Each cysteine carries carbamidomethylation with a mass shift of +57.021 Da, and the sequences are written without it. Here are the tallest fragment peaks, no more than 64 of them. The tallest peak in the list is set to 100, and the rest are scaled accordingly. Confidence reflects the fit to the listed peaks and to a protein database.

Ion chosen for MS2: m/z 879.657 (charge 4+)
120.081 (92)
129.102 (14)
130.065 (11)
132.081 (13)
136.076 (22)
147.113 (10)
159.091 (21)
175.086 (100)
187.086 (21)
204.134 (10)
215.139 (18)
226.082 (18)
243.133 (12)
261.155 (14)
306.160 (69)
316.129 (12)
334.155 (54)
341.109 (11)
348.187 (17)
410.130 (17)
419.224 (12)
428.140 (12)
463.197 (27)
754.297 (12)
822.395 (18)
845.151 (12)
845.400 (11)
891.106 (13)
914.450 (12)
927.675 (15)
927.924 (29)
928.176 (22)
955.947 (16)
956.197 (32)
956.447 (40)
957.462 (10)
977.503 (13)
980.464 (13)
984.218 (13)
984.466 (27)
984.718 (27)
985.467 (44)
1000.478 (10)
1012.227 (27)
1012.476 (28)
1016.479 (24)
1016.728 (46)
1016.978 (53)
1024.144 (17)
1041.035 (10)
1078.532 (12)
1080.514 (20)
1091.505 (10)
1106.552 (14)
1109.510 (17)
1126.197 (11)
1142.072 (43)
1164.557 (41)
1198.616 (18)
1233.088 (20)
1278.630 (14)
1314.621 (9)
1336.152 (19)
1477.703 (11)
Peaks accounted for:
120.081 immonium F
1142.072 y(20)^2+
1198.616 y(21)^2+
226.082 b(2)-H2O
1106.552 y(19)^2+
1278.630 y(22)^2+
129.102 y(1)-H2O
428.140 b(4)-H2O
914.450 y(24)^3+
341.109 b(3)-H2O
1091.505 y(29)^3+
147.113 y(1)
957.462 y(25)^3+
1041.035 y(18)^2+
1000.478 y(26)^3+
Match: ENDSAEEANCIAMNLFSESSRGRETLQEISK, 90%
Calculated mass: 3514.5940 Da; Backbone bonds with an ion: 10 of 30; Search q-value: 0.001; Taxon: Trichoplusia ni; Order not shown by the fragments: E1-N2, D3-A5, A8-N9, N14-S30

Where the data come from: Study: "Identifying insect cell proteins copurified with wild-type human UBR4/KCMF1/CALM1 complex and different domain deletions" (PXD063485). The sample comes from Trichoplusia ni. Conditions of this sample: strain: High Five cells; material: purified recombinant human UBR4/KCMF1/CALM1 complex with copurified insect proteins; extract: HisTrap affinity and size-exclusion purification. Enzyme used for proteolysis: trypsin. Spectra were recorded on Orbitrap Exploris 480 using HCD fragmentation.